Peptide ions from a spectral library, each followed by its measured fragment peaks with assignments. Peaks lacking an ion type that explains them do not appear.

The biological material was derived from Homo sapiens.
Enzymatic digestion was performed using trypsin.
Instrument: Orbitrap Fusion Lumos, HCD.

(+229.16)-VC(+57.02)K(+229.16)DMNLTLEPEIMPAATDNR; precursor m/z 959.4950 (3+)
(1214.580, 1000) = y11,
(289.162, 809) = y2,
(831.952, 799) = b10^2,
(744.365, 785) = y7,
(710.888, 750) = b8^2,
(603.823, 666) = b6^2,
(481.281, 515) = b4^2,
(230.170, 454) = whole tag,
(660.365, 403) = b7^2,
(701.885, 403) = b8-H2O^2,
(767.429, 366) = b9^2,
(875.402, 362) = y8,
(227.103, 280) = int EP,
(340.187, 241) = int LEP,
(988.493, 189) = y9,
(175.119, 180) = y1,
(758.426, 174) = b9-H2O^2,
(1343.635, 168) = y12,
(944.990, 158) = b12^2,
(272.135, 156) = y2-NH3,
(329.238, 143) = b1,
(1206.643, 124) = b6,
(953.836, 124) = prec-NH3^3,
(727.335, 115) = y7-NH3,
(961.558, 104) = b4,
(1117.528, 102) = y10,
(1319.704, 98) = b7,
(546.801, 87) = b5^2,
(199.108, 84) = int EP-CO,
(1456.715, 81) = y13,
(301.243, 80) = a1,
(880.493, 70) = b11^2,
(1325.633, 68) = y12-H2O
Confidence: very strong, 99%

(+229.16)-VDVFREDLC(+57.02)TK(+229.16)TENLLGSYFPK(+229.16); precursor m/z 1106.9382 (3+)
(473.329, 1000) = y2,
(1101.264, 687) = prec-NH3^3,
(230.170, 586) = whole tag,
(959.520, 385) = y20^3 M+1,
(1083.561, 375) = b14^2,
(927.511, 370) = y6,
(1140.105, 264) = b15^2,
(1090.568, 263) = b7,
(620.396, 242) = y3,
(1196.645, 214) = b16^2,
(1026.541, 206) = b13^2,
(1115.113, 176) = y15^2,
(1040.594, 170) = y7,
(959.181, 169) = y20^3,
(444.266, 153) = b2,
(1423.732, 151) = b20^2,
(376.276, 134) = y1,
(783.459, 130) = y4,
(1350.199, 123) = b19^2,
(1100.943, 123) = prec-H2O^3,
(911.496, 119) = b11^2,
(1268.689, 116) = b18^2,
(545.790, 108) = b7^2,
(870.494, 104) = y5,
(136.076, 96) = Imm-Y,
(1225.163, 85) = b17^2,
(1259.661, 78) = b18-H2O^2,
(1267.713, 71) = y9,
(1075.055, 68) = b14-NH3^2,
(1131.592, 62) = b15-NH3^2
Confidence: very strong, 99%

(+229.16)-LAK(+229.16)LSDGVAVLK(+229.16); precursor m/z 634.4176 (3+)
(543.850, 1000) = b6^2,
(230.170, 504) = whole tag,
(815.554, 476) = y6,
(657.414, 396) = b9^2,
(376.276, 392) = y1,
(621.896, 318) = b8^2,
(659.465, 291) = y4,
(489.360, 229) = y2,
(706.945, 226) = b10^2,
(572.361, 221) = b7^2,
(588.428, 165) = y3,
(779.999, 165) = y11^2,
(628.416, 128) = prec-H2O^3,
(763.488, 100) = b11^2,
(343.256, 93) = b1,
(486.337, 87) = b5^2,
(442.821, 86) = b4^2,
(315.261, 66) = a1,
(386.279, 64) = b3^2,
(1086.685, 63) = b6,
(1017.612, 59) = y8,
(414.292, 58) = b2,
(1313.816, 43) = b9,
(472.337, 43) = y2-NH3,
(1130.699, 39) = y9
Confidence: very strong, 99%

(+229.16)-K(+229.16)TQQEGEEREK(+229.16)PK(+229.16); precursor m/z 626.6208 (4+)
(622.366, 1000) = prec-NH3^4,
(622.616, 901) = prec-NH3^4 M+1,
(230.170, 465) = whole tag,
(622.887, 274) = y6^2,
(622.118, 267) = prec-H2O^4,
(630.353, 178) = b7^2,
(537.313, 122) = b5^2,
(716.418, 120) = y8^2 M+1,
(477.620, 119) = y8^3,
(715.923, 110) = y8^2,
(473.323, 109) = y2,
(408.771, 86) = b3^2,
(472.799, 84) = b4^2,
(959.022, 78) = y12^2,
(376.275, 76) = y1,
(908.504, 75) = y11^2
Confidence: very strong, 99%

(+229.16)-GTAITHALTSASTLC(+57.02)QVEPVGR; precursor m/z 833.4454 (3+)
(441.256, 1000) = b7^2,
(673.407, 956) = b5,
(405.737, 883) = b6^2,
(110.071, 838) = Imm-H,
(428.261, 509) = y4,
(572.360, 435) = b4,
(396.731, 359) = b6-H2O^2,
(655.396, 327) = b5-H2O,
(459.276, 259) = b3,
(539.312, 234) = b9-H2O^2,
(1245.620, 234) = y11,
(944.457, 228) = y8,
(1504.726, 199) = y14,
(1057.545, 169) = y9,
(1404.692, 168) = y13 M+1,
(1403.689, 154) = y13,
(497.798, 153) = b8^2,
(810.464, 147) = b6,
(1317.660, 125) = y12 M+1,
(1316.653, 121) = y12,
(582.832, 113) = b10-H2O^2,
(544.365, 102) = a4,
(1158.582, 99) = y10,
(175.118, 98) = y1,
(618.352, 96) = b11-H2O^2,
(411.235, 95) = y4-NH3,
(712.890, 91) = b13-H2O^2 M+1,
(557.305, 89) = y5,
(712.389, 82) = b13-H2O^2,
(1618.827, 81) = y15 M+1,
(230.170, 80) = whole tag,
(289.097, 77) = int C(+57.02)Q,
(232.141, 71) = y2,
(645.412, 71) = a5,
(662.365, 70) = b12-H2O^2 M+1,
(881.496, 69) = b7,
(591.840, 66) = b10^2,
(548.326, 61) = b9^2,
(661.866, 60) = b12-H2O^2,
(209.104, 58) = int HA,
(197.128, 55) = int PV,
(388.236, 52) = b2,
(784.429, 50) = y7,
(1617.831, 49) = y15,
(169.133, 48) = int PV-CO,
(670.872, 42) = b12^2
Confidence: very strong, 99%

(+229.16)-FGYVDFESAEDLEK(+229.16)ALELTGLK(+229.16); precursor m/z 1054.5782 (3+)
(230.170, 1000) = whole tag,
(376.276, 405) = y1,
(811.415, 367) = b5,
(837.535, 280) = y11^2 M+1,
(715.974, 190) = y9^2,
(546.379, 183) = y3,
(597.325, 172) = b3,
(647.429, 161) = y4,
(1002.642, 152) = y7,
(837.030, 146) = y11^2,
(1087.519, 143) = b7,
(1073.673, 136) = y8,
(120.080, 135) = Imm-F,
(760.520, 129) = y5,
(434.259, 116) = b2,
(889.550, 97) = y6,
(377.236, 96) = b1,
(696.388, 93) = b4,
(569.330, 91) = a3
Confidence: very strong, 99%